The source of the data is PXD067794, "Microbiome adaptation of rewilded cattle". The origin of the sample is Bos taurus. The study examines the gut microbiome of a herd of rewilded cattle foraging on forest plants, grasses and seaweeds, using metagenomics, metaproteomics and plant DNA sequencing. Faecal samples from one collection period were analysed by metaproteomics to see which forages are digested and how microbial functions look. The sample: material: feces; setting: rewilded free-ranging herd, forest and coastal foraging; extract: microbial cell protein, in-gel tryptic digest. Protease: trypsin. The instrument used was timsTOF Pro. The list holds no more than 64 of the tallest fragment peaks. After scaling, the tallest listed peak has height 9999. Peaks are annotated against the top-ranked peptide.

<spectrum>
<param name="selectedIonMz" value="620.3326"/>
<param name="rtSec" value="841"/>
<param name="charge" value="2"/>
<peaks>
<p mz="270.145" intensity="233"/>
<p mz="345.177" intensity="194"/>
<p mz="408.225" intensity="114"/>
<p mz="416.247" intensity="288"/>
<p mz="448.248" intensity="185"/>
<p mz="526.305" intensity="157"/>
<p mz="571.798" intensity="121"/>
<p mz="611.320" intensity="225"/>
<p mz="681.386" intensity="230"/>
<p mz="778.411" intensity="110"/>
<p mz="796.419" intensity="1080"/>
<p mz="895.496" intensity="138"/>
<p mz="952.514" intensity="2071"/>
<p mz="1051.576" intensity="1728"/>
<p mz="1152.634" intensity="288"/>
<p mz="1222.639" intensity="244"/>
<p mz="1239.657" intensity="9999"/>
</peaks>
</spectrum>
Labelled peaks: 681.386: y6, 796.419: y7, 895.496: y8, 448.248: y8^2, 952.514: y9, 1051.576: y10, 1152.634: y11, 345.177: b4, 778.411: y7-H2O, 270.145: b3-H2O, 611.320: parent-H2O^2, 1239.657: parent
Candidates, best first:
#1 STVGVDGSVYKK (confidence 99%)
PTMs: none
Formula: C54H90N14O19
Precursor mass error: -0.0 ppm
Explained intensity: 95%
Protein match: Hexokinase-2 (HK2, A0A3Q1LZ02)
Residues: 408-419
Organism: Bos taurus
Precursor neutral mass: 1238.651 Da
Order not shown by the fragments: G7-K12